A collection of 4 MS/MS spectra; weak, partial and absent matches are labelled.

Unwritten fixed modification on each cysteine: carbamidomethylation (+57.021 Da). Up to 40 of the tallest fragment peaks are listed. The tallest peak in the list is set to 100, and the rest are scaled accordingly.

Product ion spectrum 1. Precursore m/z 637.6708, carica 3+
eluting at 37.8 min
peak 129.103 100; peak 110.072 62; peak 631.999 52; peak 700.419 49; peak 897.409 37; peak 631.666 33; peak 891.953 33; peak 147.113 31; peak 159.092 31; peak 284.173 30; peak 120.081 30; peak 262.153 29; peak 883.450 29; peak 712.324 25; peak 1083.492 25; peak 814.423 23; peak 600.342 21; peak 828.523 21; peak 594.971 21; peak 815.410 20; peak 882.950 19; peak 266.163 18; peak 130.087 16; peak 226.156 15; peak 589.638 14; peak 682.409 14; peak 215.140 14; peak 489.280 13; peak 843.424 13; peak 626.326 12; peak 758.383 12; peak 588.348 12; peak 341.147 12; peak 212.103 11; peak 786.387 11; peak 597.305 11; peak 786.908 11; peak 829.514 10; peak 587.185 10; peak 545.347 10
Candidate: PNEGADGQWKKGFVLHK, 75%; or KPNEGADGQWKKGFVLH, 15%
The evidence is split between these peptides.
Peak annotations for the first candidate: 110.07 is Imm-H, 120.08 is Imm-F, 129.10 is y1-H2O, 130.09 is y1-NH3, 147.11 is y1, 159.09 is Imm-W, 212.10 is b2, 266.16 is y2-H2O, 284.17 is y2, 341.15 is b3, 631.67 is precursor-H2O 3+, 632.00 is precursor-NH3 3+, 700.42 is y6, 814.42 is b15 2+, 828.52 is y7, 882.95 is b16 2+, 883.45 is b16 2+ isotope, 1083.49 is b10

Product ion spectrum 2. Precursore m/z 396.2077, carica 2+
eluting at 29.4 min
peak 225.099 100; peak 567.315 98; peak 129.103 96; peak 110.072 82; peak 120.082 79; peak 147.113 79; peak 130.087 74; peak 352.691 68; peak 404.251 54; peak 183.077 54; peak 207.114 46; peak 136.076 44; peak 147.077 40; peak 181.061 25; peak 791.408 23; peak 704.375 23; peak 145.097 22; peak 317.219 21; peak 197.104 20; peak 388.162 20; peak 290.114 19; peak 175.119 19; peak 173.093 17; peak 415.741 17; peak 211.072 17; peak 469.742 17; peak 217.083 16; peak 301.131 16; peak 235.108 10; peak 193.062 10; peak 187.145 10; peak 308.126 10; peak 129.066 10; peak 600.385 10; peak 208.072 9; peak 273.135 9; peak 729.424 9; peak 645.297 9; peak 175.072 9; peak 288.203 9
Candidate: SHYSGLK, 98%
Peak annotations: 110.07 is Imm-H, 129.10 is y1-H2O, 130.09 is y1-NH3, 136.08 is Imm-Y, 147.11 is y1, 197.10 is a2, 225.10 is b2, 273.14 is HY-CO internal, 290.11 is YSG-H2O internal, 301.13 is HY internal, 308.13 is YSG internal, 317.22 is y3, 352.69 is y6 2+, 388.16 is b3, 404.25 is y4, 567.32 is y5, 645.30 is b6, 704.38 is y6, 791.41 is precursor

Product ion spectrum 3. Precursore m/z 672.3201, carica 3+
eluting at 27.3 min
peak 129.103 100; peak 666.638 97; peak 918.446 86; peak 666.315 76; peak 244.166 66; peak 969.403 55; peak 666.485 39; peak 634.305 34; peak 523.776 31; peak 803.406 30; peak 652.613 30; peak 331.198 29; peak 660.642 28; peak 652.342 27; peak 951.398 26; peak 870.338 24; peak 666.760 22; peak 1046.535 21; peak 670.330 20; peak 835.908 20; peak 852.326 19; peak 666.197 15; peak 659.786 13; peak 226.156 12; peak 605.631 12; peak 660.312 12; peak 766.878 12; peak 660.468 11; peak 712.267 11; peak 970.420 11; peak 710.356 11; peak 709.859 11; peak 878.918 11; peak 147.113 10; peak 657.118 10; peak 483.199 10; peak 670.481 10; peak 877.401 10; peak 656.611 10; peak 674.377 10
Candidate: (carb)-SGSHNWGTVKDELTESPK, 90%
Peak annotations: 129.10 is y1-H2O, 147.11 is y1, 226.16 is y2-H2O, 244.17 is y2, 331.20 is y3, 523.78 is y9 2+, 652.34 is y12 2+, 666.32 is precursor-H2O 3+, 666.64 is precursor-NH3 3+, 674.38 is y6, 712.27 is b6, 803.41 is y7, 852.33 is b8-H2O, 870.34 is b8, 877.40 is b16-H2O 2+, 918.45 is y8, 951.40 is b9-H2O, 969.40 is b9, 1046.54 is y9

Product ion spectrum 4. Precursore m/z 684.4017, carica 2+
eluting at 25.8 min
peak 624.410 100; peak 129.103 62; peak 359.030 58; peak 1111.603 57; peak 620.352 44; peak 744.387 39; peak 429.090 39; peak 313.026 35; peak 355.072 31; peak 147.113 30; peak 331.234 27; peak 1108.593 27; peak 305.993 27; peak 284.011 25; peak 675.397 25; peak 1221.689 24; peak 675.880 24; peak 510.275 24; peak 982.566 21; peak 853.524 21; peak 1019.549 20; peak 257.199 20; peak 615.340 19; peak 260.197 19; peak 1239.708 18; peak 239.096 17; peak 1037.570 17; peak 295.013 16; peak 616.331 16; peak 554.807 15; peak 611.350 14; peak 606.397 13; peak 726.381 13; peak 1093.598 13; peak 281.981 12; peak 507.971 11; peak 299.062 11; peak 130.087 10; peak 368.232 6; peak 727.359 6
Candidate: KKEETQPPVALK, 99%
Peak annotations: 129.10 is y1-H2O, 130.09 is y1-NH3, 147.11 is y1, 257.20 is b2, 260.20 is y2, 331.23 is y3, 368.23 is b3-H2O, 510.28 is b9-H2O 2+, 554.81 is b10 2+, 611.35 is b11 2+, 616.33 is b5, 620.35 is y11 2+, 624.41 is y6, 675.40 is precursor-H2O 2+, 675.88 is precursor-NH3 2+, 726.38 is b6-H2O, 727.36 is b6-NH3, 744.39 is b6, 853.52 is y8, 982.57 is y9, 1019.55 is b9-H2O, 1037.57 is b9, 1093.60 is y10-H2O, 1108.59 is b10, 1111.60 is y10, 1221.69 is b11, 1239.71 is y11

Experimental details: The origin of the sample is Homo sapiens. MS/MS fragmentation: HCD.